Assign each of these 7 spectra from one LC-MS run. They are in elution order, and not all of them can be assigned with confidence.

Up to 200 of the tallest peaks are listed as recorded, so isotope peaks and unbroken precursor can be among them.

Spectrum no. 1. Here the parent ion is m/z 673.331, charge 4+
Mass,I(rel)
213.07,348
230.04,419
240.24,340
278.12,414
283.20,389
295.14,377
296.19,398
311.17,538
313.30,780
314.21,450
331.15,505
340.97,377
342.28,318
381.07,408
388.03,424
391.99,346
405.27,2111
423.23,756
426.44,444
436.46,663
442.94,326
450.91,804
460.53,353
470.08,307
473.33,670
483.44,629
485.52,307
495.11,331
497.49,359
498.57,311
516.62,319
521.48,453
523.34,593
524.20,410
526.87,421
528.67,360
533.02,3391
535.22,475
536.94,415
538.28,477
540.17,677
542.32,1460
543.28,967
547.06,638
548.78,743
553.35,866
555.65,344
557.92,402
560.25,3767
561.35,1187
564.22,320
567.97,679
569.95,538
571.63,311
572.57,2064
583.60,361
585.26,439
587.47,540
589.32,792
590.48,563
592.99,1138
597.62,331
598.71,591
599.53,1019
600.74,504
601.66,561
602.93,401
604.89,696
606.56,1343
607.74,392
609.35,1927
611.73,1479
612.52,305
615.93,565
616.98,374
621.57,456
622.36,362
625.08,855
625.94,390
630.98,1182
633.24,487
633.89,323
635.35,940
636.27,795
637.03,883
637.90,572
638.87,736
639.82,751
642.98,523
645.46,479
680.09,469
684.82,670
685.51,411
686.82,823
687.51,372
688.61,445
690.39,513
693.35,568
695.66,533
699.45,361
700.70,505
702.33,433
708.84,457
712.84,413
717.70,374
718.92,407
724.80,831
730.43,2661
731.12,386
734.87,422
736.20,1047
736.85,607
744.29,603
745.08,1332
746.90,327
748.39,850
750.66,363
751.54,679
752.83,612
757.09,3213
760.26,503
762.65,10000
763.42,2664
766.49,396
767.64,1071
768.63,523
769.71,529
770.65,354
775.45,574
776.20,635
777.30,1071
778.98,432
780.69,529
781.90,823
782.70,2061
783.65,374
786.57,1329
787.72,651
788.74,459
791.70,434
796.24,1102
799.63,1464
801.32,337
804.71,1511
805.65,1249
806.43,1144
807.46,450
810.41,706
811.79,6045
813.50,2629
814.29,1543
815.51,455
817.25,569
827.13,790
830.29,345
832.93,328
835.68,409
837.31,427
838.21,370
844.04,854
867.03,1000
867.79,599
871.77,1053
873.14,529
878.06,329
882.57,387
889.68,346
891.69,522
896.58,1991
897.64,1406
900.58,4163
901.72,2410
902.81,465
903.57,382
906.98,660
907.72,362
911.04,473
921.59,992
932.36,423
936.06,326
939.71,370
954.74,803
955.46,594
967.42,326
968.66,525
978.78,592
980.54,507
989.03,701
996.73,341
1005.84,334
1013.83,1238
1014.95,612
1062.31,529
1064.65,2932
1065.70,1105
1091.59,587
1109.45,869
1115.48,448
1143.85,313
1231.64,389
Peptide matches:
1) C[+57.0215]PFPSRPDN[+0.9840]GFVNHPANPVLYYK (prob. 0.35)
2) C[+57.0215]PFPSRPDNGFVN[+0.9840]HPANPVLYYK (prob. 0.30)
3) C[+57.0215]PFPSRPDNGFVNHPANPVLYYK picked at isotope +1 (prob. 0.15)
4) C[+57.0215]PFPSRPDNGFVNHPAN[+0.9840]PVLYYK (prob. 0.10)
Measured neutral mass: 2689.295 Da
Ions assigned, taking the likeliest candidate: 405.27: b(3); 473.33: y(3); 533.02: y(9)++; 589.32: b(5); 685.51: y(5); 762.65: y(20)+++; 811.79: y(21)+++; 896.58: y(7); 897.64: y(7) isotope; 1064.65: y(9); 1065.70: y(9) isotope

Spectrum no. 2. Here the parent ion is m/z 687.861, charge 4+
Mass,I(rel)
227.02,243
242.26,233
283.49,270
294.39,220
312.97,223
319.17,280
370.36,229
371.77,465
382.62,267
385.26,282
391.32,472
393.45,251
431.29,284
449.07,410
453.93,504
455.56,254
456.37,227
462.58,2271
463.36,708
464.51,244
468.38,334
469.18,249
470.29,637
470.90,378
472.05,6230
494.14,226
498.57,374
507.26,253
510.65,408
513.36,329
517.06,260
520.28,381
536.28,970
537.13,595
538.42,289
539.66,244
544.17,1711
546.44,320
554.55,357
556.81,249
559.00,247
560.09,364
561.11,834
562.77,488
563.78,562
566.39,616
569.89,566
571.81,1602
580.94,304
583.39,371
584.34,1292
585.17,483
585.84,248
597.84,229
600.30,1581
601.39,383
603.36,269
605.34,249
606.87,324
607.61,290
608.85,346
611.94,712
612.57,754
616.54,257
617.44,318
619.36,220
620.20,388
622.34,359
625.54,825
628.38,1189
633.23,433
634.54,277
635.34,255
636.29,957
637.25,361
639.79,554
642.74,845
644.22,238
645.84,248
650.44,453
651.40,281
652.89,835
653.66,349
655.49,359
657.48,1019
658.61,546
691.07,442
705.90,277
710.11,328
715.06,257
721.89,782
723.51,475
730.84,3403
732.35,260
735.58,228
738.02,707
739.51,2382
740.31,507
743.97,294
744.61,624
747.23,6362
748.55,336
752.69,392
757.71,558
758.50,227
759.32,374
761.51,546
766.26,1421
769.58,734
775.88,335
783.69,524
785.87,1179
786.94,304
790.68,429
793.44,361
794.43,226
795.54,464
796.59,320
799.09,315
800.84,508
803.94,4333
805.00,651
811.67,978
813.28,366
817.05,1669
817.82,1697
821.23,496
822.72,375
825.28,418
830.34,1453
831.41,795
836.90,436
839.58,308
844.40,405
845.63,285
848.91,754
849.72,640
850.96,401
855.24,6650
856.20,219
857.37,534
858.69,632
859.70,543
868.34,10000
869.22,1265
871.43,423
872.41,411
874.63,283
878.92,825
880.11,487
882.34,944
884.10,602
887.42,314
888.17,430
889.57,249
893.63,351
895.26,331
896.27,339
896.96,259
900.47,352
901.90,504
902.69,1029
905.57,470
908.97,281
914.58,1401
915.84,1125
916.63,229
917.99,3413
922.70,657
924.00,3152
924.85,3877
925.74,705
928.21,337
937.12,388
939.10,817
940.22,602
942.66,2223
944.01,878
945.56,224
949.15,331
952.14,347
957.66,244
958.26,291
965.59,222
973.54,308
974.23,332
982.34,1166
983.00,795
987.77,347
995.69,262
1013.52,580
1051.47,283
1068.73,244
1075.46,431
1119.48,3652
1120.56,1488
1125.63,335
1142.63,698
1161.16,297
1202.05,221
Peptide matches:
1) NALKQETEVELYN[+0.9840]EFPEPIKLDK (prob. 0.50)
2) PRPPRPEPPPGLMALEVPEPLSEDK (prob. 0.10)
More than one sequence is compatible with the scan.
Measured neutral mass: 2747.415 Da
Ions assigned, taking the likeliest candidate: 571.81: b(10)++; 628.38: b(11)++; 747.23: y(12)++; 803.94: y(13)++; 855.24: y(21)+++; 868.34: y(14)++ or b(22)+++; 878.92: y(22)+++; 914.58: b(8); 917.99: y(15)++; 982.34: y(16)++; 1013.52: b(9); 1142.63: b(10)

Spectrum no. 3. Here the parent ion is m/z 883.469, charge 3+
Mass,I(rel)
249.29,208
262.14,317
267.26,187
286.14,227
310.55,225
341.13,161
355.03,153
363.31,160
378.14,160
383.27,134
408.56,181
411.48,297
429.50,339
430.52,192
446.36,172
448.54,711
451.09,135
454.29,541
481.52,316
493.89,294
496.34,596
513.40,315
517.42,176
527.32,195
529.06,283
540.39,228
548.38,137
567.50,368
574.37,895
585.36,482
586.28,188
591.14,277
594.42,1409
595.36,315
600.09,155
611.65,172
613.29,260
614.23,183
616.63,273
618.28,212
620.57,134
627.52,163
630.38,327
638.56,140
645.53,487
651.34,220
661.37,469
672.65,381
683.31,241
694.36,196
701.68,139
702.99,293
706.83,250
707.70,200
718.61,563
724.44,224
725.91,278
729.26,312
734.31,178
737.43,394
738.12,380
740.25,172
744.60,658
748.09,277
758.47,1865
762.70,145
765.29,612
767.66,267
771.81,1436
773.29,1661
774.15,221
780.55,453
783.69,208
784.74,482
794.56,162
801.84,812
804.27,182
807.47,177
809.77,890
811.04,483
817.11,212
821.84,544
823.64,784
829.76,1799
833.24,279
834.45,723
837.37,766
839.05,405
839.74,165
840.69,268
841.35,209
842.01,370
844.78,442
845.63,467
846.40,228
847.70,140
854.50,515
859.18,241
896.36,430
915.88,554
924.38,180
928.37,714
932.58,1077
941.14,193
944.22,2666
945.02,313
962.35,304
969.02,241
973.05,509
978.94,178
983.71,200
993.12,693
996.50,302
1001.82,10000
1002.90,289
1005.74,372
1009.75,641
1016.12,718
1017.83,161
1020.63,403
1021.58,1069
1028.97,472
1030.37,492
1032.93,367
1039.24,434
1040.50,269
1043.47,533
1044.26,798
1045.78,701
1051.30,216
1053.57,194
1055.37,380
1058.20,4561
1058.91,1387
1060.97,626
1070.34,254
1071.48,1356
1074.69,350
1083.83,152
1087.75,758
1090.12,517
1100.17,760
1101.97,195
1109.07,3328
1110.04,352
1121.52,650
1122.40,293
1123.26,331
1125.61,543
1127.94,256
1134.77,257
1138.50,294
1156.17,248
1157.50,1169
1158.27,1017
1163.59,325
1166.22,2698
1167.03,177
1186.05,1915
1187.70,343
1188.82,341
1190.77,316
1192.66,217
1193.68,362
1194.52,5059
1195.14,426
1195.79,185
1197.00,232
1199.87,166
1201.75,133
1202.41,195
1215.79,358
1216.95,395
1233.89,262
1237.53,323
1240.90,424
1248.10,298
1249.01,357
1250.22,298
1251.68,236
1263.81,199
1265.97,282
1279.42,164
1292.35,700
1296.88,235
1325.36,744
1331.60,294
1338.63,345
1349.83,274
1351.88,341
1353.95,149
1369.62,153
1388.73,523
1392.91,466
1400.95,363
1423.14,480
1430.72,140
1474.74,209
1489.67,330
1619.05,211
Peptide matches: unidentified
Measured neutral mass: 2647.385 Da

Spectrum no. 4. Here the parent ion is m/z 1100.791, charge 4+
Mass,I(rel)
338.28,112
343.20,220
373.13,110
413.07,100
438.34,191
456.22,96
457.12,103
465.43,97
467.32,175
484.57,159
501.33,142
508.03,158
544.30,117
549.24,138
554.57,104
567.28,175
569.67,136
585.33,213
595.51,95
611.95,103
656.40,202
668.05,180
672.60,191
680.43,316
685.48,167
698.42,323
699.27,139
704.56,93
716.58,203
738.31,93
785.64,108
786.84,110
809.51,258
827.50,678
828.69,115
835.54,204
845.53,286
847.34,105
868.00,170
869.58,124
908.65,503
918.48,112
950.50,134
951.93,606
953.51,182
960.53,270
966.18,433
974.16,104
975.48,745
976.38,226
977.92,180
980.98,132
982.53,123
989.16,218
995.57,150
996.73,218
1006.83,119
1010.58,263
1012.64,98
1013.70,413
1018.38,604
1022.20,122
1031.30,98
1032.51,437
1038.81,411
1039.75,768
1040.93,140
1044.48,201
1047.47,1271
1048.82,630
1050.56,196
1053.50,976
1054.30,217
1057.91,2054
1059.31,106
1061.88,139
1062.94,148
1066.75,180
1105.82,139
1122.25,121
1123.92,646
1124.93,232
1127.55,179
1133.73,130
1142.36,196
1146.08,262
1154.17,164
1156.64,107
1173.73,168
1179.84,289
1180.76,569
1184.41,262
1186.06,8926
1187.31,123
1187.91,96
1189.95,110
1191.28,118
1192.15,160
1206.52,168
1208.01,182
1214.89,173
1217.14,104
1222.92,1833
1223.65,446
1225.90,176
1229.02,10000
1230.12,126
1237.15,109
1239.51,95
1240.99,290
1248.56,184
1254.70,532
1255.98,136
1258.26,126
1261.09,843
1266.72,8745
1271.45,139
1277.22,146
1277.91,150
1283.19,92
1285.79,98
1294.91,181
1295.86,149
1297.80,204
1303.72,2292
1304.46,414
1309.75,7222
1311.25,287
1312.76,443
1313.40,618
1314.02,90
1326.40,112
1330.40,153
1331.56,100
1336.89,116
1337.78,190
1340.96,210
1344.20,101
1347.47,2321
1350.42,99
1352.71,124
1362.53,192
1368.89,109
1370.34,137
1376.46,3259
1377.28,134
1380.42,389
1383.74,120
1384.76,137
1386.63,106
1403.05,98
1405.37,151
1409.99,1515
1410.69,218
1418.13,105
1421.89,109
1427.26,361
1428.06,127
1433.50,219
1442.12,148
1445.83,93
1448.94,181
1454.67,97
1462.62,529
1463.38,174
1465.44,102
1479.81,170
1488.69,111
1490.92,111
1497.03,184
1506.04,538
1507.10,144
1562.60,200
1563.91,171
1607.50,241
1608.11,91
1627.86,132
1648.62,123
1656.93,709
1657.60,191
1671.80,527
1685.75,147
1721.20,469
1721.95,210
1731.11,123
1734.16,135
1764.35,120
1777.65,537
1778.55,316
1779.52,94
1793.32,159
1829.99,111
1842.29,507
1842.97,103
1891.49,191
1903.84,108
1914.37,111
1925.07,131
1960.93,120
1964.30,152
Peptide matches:
1) TATSLELEWDNSEAEVQEYKVEYSTLAGEQYHELLVPK picked at isotope +1 (prob. 0.75)
2) TATSLELEWDNSEAEVQ[+0.9840]EYKVEYSTLAGEQYHELLVPK (prob. 0.10)
Deamidation and a 13C precursor both add about 1 Da.
Measured neutral mass: 4399.135 Da (M+1 peak)
Ions assigned, taking the likeliest candidate: 585.33: b(6)-H2O; 680.43: y(6)-H2O; 716.58: b(7); 827.50: b(8)-H2O; 828.69: b(8)-H2O isotope; 835.54: y(7); 845.53: b(8); 989.16: y(17)++; 1047.47: y(27)+++; 1184.41: y(20)++; 1186.06: y(30)+++; 1222.92: y(31)-H2O+++ or y(31)-NH3+++; 1229.02: y(31)+++; 1266.72: y(32)+++; 1347.47: b(12); 1376.46: y(35)+++; 1409.99: y(36)+++

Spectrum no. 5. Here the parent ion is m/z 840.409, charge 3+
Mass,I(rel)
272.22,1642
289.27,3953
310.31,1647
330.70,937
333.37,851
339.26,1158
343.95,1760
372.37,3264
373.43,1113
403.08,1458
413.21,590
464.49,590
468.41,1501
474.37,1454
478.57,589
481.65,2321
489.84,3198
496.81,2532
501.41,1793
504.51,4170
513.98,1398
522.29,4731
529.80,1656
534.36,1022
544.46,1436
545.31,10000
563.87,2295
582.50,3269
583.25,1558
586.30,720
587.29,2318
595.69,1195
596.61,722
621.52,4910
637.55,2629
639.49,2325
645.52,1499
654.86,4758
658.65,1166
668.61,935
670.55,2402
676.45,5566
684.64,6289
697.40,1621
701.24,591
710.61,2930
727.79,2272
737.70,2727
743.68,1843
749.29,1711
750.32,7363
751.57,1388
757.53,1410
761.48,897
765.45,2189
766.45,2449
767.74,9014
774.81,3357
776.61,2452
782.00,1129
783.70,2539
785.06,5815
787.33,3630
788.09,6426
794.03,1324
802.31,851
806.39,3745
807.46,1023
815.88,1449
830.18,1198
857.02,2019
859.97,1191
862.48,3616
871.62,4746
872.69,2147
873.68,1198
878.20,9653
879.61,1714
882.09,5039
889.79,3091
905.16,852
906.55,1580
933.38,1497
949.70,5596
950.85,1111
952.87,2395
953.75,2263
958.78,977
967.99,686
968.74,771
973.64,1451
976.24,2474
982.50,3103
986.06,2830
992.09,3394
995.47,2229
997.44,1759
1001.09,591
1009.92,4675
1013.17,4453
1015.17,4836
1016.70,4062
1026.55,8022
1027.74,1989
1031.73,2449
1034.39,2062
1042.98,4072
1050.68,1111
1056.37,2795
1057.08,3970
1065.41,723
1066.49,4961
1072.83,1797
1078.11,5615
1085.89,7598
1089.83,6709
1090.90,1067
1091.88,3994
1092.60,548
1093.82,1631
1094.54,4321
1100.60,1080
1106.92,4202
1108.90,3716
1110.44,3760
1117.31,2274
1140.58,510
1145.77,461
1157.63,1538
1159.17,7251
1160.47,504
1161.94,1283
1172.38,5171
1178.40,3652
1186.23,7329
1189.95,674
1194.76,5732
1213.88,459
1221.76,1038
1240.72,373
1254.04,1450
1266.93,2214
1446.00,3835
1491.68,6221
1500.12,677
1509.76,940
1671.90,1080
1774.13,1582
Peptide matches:
1) EHPASVEC[+57.0215]PSSPRGQRGAGGAGPEK picked at isotope +1 (prob. 0.60)
Measured neutral mass: 2518.205 Da (M+1 peak)
Ions assigned: 343.95: y(8)++; 372.37: y(9)++; 413.21: y(4)-NH3; 501.41: y(5); 504.51: b(9)++; 522.29: b(5); 750.32: b(7); 879.61: b(16)-H2O++; 949.70: y(19)++; 952.87: b(18)++; 1009.92: b(20)++; 1042.98: y(21)++; 1078.11: y(22)++; 1094.54: b(10); 1240.72: y(13); 1491.68: b(14)

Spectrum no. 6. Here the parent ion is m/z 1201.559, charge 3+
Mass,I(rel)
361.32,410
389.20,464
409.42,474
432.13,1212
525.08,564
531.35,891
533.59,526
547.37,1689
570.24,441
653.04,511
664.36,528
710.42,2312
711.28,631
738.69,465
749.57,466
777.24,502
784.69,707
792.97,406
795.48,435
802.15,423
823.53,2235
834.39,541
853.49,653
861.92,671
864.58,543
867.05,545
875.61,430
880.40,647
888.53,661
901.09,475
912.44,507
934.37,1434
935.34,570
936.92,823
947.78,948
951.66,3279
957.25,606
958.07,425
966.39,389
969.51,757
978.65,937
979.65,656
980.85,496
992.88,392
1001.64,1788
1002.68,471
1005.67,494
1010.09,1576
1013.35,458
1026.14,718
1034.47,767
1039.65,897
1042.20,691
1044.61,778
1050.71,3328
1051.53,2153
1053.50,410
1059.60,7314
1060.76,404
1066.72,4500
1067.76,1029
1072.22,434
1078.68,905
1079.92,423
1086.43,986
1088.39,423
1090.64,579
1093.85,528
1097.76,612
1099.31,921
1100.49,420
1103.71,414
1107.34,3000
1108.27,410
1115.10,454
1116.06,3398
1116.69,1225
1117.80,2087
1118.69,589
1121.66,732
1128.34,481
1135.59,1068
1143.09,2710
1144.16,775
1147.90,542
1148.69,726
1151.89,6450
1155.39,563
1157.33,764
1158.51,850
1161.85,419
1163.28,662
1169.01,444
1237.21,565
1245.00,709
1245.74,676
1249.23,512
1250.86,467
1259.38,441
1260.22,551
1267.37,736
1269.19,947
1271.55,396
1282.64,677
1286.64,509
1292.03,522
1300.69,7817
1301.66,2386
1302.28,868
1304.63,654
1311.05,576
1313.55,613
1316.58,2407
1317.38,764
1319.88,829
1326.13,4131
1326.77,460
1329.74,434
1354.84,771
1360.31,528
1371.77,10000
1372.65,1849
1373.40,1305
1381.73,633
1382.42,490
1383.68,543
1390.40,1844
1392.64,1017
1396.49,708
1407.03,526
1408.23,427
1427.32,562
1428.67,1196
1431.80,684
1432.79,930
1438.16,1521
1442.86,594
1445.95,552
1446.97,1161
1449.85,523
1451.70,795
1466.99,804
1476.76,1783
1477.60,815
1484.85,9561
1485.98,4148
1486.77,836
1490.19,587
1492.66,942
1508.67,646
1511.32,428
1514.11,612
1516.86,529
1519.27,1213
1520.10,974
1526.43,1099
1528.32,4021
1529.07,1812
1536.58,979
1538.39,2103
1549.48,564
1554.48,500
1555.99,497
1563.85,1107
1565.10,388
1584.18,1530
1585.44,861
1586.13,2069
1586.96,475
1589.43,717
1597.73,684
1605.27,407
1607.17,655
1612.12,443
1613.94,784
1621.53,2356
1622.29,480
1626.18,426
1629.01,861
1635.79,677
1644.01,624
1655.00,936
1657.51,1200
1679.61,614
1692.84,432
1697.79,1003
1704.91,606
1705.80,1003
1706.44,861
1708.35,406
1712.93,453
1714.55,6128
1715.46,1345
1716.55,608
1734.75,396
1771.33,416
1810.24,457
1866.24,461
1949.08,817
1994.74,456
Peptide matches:
1) YNLNFHEAQQAC[+57.0215]LDQDAVIASFDQLYDAWR picked at isotope +1 (prob. 0.85)
Measured neutral mass: 3601.655 Da (M+1 peak)
Stretches of unproven order: Y1-Q10, L13-D14, Q15-D16, S21-F22
Ions assigned: 361.32: y(2); 547.37: y(4); 710.42: y(5); 711.28: y(5) isotope; 823.53: y(6); 951.66: y(7); 1010.09: b(17)++; 1050.71: b(18)-H2O++; 1059.60: b(18)++; 1066.72: y(8); 1067.76: y(8) isotope; 1107.34: b(19)-H2O++; 1116.06: b(19)++; 1151.89: b(20)++; 1245.74: b(10); 1300.69: y(10); 1301.66: y(10) isotope; 1316.58: b(11); 1326.13: b(23)++; 1371.77: y(11); 1372.65: y(11) isotope; 1390.40: b(24)++; 1446.97: b(25)++; 1466.99: y(25)-H2O++; 1476.76: b(12); 1477.60: b(12) isotope; 1484.85: y(12); 1485.98: y(12) isotope; 1519.27: b(26)-H2O++; 1528.32: b(26)++; 1586.13: b(27)++; 1621.53: b(28)++; 1655.00: y(14); 1704.91: b(14); 1714.55: b(29)++

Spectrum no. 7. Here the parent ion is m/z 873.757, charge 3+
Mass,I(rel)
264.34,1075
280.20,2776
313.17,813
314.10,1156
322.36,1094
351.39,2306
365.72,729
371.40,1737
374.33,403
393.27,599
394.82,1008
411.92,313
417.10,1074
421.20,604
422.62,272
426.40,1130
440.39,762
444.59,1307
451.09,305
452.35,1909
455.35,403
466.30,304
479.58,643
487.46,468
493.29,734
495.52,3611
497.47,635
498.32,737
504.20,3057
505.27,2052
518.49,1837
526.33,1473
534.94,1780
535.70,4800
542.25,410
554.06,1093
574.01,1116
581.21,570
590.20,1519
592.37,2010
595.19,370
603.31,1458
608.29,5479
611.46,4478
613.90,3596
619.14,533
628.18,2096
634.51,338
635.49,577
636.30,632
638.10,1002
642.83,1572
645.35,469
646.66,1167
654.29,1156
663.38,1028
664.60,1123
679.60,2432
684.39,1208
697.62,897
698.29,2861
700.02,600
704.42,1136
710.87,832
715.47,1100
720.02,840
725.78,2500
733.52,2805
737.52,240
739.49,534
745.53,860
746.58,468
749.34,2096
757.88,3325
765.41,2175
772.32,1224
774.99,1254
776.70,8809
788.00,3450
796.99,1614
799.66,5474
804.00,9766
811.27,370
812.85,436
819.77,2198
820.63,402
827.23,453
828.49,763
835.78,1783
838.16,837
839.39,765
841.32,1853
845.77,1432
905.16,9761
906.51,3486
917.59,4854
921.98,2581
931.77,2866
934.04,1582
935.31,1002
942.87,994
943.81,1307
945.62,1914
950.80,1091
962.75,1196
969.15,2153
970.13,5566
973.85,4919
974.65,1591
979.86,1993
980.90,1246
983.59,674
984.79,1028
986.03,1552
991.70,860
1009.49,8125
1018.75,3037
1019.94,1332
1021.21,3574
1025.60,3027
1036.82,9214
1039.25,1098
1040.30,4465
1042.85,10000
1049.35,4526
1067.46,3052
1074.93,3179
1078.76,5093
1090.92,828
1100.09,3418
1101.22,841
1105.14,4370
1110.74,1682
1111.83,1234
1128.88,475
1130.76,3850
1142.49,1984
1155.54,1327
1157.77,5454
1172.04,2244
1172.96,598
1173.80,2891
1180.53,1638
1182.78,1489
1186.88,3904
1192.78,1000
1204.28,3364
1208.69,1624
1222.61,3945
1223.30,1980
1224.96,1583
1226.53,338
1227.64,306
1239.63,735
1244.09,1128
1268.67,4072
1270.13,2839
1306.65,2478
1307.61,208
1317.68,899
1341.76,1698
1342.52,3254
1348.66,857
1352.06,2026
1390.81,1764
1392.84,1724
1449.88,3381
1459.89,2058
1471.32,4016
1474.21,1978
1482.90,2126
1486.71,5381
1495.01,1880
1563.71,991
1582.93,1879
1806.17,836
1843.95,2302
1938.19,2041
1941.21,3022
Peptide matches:
1) SC[+57.0215]FQPLFQFADMQ[+0.9840]EIIQNFVR (prob. 0.30)
2) SC[+57.0215]FQPLFQ[+0.9840]FADMQEIIQNFVR (prob. 0.10)
Too few site-determining ions to place the modification firmly.
Measured neutral mass: 2618.249 Da
Ions assigned, taking the likeliest candidate: 421.20: y(3); 603.31: b(5)-NH3; 613.90: b(10)++; 645.35: y(5)-H2O; 663.38: y(5); 697.62: y(11)++; 776.70: y(6); 943.81: y(15)++; 970.13: b(16)-H2O++; 1018.75: y(8); 1019.94: y(8) isotope; 1042.85: b(17)++; 1049.35: y(17)++; 1100.09: b(18)++; 1155.54: b(9); 1173.80: b(19)++; 1186.88: y(19)++; 1223.30: b(20)++; 1226.53: b(10); 1227.64: b(10) isotope; 1341.76: b(11); 1843.95: b(15)

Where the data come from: Origin (species): Bos taurus. Experimental condition: material: brain cortex; health: healthy; treatment: aged (16-24 years). Proteolytic enzyme: trypsin. Fragmentation was carried out by CID, with LTQ Orbitrap as the instrument. MS2 resolution: low (0.5 m/z tolerance).